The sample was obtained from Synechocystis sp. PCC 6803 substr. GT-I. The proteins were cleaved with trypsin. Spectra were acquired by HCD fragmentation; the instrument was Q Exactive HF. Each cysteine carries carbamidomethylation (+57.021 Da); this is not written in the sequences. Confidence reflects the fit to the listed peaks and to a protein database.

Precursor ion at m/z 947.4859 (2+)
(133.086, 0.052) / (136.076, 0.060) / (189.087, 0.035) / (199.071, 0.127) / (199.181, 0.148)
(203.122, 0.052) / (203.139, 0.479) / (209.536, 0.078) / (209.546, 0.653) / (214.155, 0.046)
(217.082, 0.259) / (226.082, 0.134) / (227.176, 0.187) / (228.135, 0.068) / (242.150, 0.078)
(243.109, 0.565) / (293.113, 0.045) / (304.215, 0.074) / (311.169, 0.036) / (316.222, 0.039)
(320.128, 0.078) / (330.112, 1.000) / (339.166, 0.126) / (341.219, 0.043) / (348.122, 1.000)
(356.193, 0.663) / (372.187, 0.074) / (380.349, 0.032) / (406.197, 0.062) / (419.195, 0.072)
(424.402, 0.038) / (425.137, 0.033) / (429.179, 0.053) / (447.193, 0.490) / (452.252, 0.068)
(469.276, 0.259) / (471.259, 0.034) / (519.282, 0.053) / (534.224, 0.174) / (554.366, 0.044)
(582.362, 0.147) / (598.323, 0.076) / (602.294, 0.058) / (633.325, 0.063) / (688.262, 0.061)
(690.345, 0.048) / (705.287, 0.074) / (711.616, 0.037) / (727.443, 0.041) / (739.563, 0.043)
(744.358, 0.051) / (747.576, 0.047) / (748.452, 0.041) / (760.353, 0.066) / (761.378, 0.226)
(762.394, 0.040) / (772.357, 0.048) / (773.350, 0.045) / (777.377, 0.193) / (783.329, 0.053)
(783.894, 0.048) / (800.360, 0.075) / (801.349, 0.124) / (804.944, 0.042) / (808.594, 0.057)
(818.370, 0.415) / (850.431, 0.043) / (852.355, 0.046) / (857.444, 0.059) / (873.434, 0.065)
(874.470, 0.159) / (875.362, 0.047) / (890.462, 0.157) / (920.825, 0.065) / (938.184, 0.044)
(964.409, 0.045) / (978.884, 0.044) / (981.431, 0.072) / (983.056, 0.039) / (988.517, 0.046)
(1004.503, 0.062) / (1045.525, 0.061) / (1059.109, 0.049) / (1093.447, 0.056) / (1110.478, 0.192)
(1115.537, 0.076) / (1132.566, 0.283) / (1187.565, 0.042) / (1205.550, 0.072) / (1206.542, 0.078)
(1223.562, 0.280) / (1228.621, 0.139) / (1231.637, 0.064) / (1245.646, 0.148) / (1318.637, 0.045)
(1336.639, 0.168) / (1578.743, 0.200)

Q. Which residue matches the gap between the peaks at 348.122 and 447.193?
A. They sit 99.071 apart, and that matches valine (V) (residue mass 99.068).

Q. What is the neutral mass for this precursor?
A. 1892.957 Da, calculated as (m/z − 1.00728) × 2.

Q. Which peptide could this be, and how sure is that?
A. DTMVSGNIYELLNQIIA (0.99)

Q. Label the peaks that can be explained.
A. [(348.122, "b3"), (330.112, "b3-H2O"), (356.193, "int. LNQ"), (243.109, "int. NQ"), (447.193, "b4"), (203.139, "y2"), (818.370, "b8"), (1223.562, "b11"), (217.082, "b2"), (469.276, "int. LLNQ"), (1578.743, "b14"), (1110.478, "b10"), (227.176, "int. LL"), (534.224, "b5"), (1336.639, "b12"), (199.181, "int. LL-CO"), (199.071, "b2-H2O"), (801.349, "b8-NH3"), (242.150, "int. QI"), (1206.542, "b11-NH3"), (320.128, "a3"), (800.360, "b8-H2O"), (705.287, "b7"), (372.187, "int. SGNI"), (981.431, "b9"), (1205.550, "b11-H2O"), (419.195, "a4"), (228.135, "int. NI"), (406.197, "int. IYE"), (688.262, "b7-NH3"), (136.076, "immonium Y"), (1093.447, "b10-NH3"), (429.179, "b4-H2O"), (519.282, "int. IYEL"), (214.155, "int. QI-CO"), (293.113, "int. YE"), (1318.637, "b12-H2O"), (964.409, "b9-NH3"), (341.219, "int. LLN"), (316.222, "y3"), (189.087, "a2")]

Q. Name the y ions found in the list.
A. y2 and y3.

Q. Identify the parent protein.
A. PmbA protein (pmbA, P73501), residues 386 to 402.

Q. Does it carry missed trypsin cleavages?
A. No, none.

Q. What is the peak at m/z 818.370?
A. m/z 818.370 = b8; the first 8 residues (DTMVSGNI), charge 1+.